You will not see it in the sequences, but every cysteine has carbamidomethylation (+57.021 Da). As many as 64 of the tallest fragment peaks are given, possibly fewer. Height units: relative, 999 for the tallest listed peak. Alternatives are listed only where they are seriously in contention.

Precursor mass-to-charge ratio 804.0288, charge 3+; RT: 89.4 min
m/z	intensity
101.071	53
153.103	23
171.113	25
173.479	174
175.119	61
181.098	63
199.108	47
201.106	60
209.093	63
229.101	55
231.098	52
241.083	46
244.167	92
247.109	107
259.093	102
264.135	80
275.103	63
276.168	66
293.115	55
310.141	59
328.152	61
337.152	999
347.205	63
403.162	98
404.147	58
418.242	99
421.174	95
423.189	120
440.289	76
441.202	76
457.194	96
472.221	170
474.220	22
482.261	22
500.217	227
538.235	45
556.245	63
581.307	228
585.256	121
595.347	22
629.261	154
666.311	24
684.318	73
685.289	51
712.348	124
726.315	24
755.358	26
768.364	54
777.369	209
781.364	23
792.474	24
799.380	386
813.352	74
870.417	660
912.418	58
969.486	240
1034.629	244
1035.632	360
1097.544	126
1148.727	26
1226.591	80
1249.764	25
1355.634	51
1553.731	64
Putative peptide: (-17.03)-QPQYEPMPTEEQVASMYAATR
Posterior probability: 99%
Chemical formula: C104H156N26O36S2; Theoretical neutral mass: 2409.0617 Da; Share of listed intensity explained: 76%; Bond coverage: 18 of 20; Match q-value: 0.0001; Precursor neutral mass: 2409.065 Da; Residues whose order the peaks leave open: Q1-P2, P8-T9
Fragment ions: 175.119 y1; 276.168 y2; 347.205 y3; 418.242 y4; 581.307 y5; 712.348 y6; 799.380 y7; 870.417 y8; 969.486 y9; 1097.544 y10; 1226.591 y11; 1355.634 y12; 1553.731 y14; 777.369 y14^2+; 209.093 b2; 337.152 b3; 500.217 b4; 629.261 b5; 726.315 b6; 781.364 y7-18; 768.364 y14-18^2+; 181.098 a2; 472.221 a4; 171.113 VA internal; 199.108 PT internal; 201.106 PM-28 internal; 229.101 PM internal; 231.098 TE internal; 241.083 EE-18 internal; 259.093 EE internal; 275.103 YE-18 internal; 293.115 YE internal; 310.141 PTE-18 internal; 328.152 PTE internal; 403.162 QYE-18 internal; 421.174 QYE internal; 457.194 PTEE internal; 556.245 PMPTE internal; 585.256 PTEEQ internal; 684.318 PTEEQV internal; 685.289 PMPTEE internal; 101.071 immonium Q

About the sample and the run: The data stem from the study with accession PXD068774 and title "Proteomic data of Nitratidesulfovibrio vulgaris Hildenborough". This one is from Nitratidesulfovibrio vulgaris str. Hildenborough. Experimental condition: strain: Hildenborough DSM 644; material: whole cell pellet; treatment: no sulfamethoxazole; dose: 0 µM; medium: hydrogen, acetate, sulfate; time: day 31, late stationary phase; extract: tryptic digest of crude extract. enzyme=trypsin. Spectra were acquired by HCD fragmentation; the instrument was Orbitrap Fusion.